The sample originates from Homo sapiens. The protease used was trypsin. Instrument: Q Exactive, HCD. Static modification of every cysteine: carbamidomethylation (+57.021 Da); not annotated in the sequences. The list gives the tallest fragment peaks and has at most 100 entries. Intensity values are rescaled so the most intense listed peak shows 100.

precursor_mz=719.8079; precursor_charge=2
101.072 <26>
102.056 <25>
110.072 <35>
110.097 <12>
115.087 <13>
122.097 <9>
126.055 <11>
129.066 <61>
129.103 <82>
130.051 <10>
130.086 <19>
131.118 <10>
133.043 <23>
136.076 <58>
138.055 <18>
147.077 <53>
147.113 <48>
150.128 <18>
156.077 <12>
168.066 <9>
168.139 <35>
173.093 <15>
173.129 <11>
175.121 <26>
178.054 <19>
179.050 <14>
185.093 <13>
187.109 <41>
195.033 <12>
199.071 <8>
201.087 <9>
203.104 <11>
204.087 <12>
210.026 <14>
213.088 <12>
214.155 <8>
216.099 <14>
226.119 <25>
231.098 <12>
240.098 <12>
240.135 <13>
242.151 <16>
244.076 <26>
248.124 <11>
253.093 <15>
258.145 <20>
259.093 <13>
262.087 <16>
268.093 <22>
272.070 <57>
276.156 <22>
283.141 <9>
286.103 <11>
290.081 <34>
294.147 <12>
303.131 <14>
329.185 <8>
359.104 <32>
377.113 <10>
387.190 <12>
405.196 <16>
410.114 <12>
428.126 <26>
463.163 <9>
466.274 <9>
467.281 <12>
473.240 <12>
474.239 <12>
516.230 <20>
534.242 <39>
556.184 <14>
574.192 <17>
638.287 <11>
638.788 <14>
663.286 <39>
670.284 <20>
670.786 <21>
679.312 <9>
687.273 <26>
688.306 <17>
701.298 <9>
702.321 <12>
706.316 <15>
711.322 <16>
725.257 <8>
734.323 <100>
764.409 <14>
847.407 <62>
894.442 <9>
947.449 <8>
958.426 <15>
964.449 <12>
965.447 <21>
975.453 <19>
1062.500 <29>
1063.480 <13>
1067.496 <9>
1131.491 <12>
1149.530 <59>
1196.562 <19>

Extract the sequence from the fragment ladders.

Given a precursor m/z of 719.8079 and a charge of 2+, the neutral mass equals 1437.601 Da.

Here is the y series, read from the C-terminus and starting from water plus a proton (19.018):
y1 147.113: +128.095 = K
y2 276.156: +129.043 = E
y3 405.196: +129.040 = E
y4 534.242: +129.046 = E
y5 663.286: +129.044 = E
y6 734.323: +71.037 = A
y7 847.407: +113.084 = L/I
y9 1062.500: +215.093 = a gap, perhaps N + T, or Q + S
y10 1149.530: +87.030 = S
From: last y ion; to: whole peptide (MH+); difference: 289.08 = a gap, perhaps C(+57.02) + E

b series, N-terminal end first, starting from the mass of a proton (1.007):
b2 290.081: +289.074 = a gap, perhaps C(+57.02) + E
b3 377.113: +87.032 = S

Partial sequence: (289.074 Da)S(215.093 Da)LAEEEEK. L = Leu or Ile.

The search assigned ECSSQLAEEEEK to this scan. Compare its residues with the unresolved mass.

289.074 = EC(+57.02) (calculated 289.073)
215.093 = SQ (calculated 215.091)
Calculated mass 1437.593 Da; observed 1437.601 Da.

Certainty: very high, 99%
Peak identities:
101.072  imm. Q
102.056  a(1)
129.103  y(1)-H2O
130.086  y(1)-NH3
133.043  imm. C(cam)
147.113  y(1)
258.145  y(2)-H2O
262.087  a(2)
272.070  b(2)-H2O
276.156  y(2)
290.081  b(2)
303.131  internal SSQ
329.185  internal SQL
359.104  b(3)-H2O
377.113  b(3)
387.190  y(3)-H2O
405.196  y(3)
463.163  internal CSSQ
516.230  y(4)-H2O
534.242  y(4)
574.192  b(5)-H2O
663.286  y(5)
687.273  b(6)-H2O
734.323  y(6)
847.407  y(7)
1062.500  y(9)
1149.530  y(10)